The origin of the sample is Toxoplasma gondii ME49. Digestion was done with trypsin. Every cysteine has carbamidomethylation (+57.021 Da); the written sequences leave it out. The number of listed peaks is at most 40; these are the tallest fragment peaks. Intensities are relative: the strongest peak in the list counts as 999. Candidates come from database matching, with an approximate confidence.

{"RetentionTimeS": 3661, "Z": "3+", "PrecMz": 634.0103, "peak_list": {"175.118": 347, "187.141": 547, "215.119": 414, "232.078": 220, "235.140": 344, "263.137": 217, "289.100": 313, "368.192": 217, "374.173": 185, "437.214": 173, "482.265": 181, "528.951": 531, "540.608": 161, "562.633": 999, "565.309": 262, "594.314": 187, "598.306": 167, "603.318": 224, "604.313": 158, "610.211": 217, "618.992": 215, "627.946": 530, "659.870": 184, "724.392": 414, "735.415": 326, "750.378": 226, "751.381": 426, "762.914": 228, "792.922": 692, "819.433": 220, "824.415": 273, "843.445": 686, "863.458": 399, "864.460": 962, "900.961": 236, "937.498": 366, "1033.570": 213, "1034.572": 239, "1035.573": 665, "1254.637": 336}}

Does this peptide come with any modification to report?
No, there is none to report.

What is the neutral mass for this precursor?
Applying (m/z − 1.00728) × 3 yields 1899.009 Da.

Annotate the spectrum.
* 562.63 = y14(3+)
* 864.46 = y7
* 792.92 = y13(2+)
* 843.45 = y14(2+)
* 528.95 = y13(3+)
* 724.39 = y12(2+)
* 863.46 = b15(2+)
* 937.50 = b8
* 175.12 = y1
* 735.42 = y6
* 824.42 = b7
* 565.31 = y4
* 659.87 = y11(2+)
* 482.27 = y8(2+)
* 437.21 = y3

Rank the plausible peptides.
TLTHELELVEGLKFDR
Probability: 99%
Other contenders: none in contention